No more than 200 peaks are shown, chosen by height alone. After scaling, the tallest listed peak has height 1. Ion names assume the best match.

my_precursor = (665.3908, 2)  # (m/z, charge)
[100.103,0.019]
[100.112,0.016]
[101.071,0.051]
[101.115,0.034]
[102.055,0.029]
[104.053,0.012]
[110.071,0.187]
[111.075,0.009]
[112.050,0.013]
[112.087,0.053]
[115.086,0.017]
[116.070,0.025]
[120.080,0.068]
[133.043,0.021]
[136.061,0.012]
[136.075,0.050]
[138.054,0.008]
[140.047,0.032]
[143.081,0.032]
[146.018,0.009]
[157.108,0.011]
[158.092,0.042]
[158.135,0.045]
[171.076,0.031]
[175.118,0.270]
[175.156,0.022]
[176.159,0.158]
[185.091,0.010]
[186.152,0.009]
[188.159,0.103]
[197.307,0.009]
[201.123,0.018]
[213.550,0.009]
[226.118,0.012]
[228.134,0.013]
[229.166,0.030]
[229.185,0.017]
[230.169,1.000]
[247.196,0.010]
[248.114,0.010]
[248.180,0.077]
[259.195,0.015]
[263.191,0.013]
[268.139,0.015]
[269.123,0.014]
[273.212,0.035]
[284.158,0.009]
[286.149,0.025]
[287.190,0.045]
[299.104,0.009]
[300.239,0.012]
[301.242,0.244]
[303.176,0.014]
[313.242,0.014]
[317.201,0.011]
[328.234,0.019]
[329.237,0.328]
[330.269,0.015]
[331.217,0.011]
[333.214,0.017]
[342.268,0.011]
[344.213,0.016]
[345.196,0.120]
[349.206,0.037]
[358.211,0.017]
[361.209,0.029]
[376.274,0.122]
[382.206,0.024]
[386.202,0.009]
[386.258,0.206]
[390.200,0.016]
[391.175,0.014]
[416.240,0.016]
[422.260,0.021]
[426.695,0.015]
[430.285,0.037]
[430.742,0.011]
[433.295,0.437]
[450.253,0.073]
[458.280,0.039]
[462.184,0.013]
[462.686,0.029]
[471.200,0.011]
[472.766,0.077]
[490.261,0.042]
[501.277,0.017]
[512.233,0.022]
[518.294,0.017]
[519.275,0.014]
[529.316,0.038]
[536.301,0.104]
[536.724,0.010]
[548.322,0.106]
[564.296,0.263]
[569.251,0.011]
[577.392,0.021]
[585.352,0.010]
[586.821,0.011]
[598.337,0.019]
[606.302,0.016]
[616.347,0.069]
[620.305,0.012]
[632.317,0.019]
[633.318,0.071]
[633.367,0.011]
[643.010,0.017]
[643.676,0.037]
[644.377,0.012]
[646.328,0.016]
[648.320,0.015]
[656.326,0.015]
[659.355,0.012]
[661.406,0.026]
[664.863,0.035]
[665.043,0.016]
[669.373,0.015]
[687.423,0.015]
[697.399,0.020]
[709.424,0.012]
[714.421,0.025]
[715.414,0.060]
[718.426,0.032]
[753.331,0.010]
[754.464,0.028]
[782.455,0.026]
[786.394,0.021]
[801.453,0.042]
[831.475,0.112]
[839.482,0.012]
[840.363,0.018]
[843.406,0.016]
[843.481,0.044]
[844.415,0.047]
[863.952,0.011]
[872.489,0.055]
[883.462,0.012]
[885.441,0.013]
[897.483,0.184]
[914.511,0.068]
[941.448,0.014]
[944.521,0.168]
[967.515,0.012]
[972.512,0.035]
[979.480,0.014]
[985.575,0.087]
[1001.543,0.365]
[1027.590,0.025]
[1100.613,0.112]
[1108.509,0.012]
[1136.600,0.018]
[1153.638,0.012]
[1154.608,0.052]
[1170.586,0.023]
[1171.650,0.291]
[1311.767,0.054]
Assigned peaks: y1 +K(+229.16) = 376.274 | y2 +G = 433.295 | y3 +D = 548.322 | y4 +L = 661.406 | y7 +LPN = 985.575 | b1 +(+229.16)-D = 345.196 | b2 +L = 458.280 | b4 +PN = 669.373 | b5 +L = 782.455 | b6 +D = 897.483 | y4-NH3 = 644.377 | a1 = 317.201 | a2 = 430.285 | a5 = 754.464 | whole tag = 230.169
Candidate: (+229.16)-DLPNLDGK(+229.16)
ID confidence: 0.70
Other candidates: (+229.16)-DLPNLGDK(+229.16) (0.05)
These differ by one swap of neighbours.
Neutral mass: 1328.767 Da

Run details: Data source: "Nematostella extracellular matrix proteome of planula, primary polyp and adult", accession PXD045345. Species: Nematostella vectensis. Conditions of this sample: material: decellularized mesoglea (extracellular matrix). The peptides result from digestion with trypsin. Mass spectrometer: Q Exactive.